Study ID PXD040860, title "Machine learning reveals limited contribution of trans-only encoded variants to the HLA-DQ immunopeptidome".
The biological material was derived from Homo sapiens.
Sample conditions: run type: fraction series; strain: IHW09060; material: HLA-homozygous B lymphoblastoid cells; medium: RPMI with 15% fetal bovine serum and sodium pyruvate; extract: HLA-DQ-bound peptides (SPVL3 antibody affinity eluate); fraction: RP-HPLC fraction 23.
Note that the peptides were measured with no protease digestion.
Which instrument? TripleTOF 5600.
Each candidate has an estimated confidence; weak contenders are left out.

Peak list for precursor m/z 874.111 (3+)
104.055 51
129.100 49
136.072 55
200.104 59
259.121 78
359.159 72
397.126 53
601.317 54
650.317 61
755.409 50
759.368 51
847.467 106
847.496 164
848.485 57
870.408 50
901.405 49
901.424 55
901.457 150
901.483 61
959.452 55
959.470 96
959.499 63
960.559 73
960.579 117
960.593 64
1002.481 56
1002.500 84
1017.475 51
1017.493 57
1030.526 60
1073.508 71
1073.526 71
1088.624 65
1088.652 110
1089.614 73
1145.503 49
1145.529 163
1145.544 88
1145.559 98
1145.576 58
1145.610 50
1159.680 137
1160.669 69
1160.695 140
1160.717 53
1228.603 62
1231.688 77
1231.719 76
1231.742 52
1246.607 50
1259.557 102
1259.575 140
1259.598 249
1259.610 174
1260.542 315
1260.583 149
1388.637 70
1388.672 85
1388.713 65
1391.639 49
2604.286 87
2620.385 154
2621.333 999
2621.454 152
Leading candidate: NEDLRSWTAADMAAQITKRKWE - good, 90%
Theoretical neutral mass: 2619.2864 Da; Explained intensity: 17%; Bonds covered: 8 of 21; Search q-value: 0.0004; Measured neutral mass: 2619.311 Da; Residues the ladder does not order: N1-W7, A10-D11, M12-A13, T17-E22
Peak labels: 104.055 is Imm-M | 601.317 is y4-NH3 | 847.467 is y6 | 901.424 is b7 | 960.559 is y7 | 1002.481 is b8 | 1073.508 is b9 | 1088.624 is y8 | 1089.614 is y8 M+1 | 1159.680 is y9 | 1160.669 is y9 M+1 | 1160.695 is y9 M+1 | 1228.603 is b21-NH3 2+ | 1259.557 is b11